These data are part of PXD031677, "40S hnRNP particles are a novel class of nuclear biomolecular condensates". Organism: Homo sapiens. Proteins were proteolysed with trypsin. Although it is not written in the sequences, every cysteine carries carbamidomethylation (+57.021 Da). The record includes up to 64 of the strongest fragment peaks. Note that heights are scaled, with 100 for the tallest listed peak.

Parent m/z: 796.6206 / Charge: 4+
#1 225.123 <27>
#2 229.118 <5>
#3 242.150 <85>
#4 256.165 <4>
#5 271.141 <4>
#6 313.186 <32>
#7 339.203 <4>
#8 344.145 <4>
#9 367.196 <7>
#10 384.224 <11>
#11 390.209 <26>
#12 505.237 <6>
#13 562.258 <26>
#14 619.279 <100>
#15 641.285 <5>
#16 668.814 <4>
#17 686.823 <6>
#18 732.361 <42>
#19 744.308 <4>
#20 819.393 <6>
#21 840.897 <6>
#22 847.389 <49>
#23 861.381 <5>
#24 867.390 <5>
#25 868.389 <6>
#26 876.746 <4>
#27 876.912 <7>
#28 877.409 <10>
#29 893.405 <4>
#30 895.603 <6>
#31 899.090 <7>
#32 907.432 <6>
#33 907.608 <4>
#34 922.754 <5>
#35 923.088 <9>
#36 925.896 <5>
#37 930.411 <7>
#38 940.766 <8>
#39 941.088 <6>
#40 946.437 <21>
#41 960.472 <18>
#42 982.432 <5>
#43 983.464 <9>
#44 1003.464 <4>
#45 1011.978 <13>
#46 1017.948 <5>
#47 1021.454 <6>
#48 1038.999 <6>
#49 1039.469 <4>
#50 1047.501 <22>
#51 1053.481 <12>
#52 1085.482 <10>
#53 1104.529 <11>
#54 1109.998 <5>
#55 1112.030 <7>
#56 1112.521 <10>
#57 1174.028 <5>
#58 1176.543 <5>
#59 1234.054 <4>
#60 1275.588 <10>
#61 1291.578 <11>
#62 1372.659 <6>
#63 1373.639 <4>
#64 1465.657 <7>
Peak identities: nothing assigned
Peptide: unassigned
Neutral mass: 3182.453 Da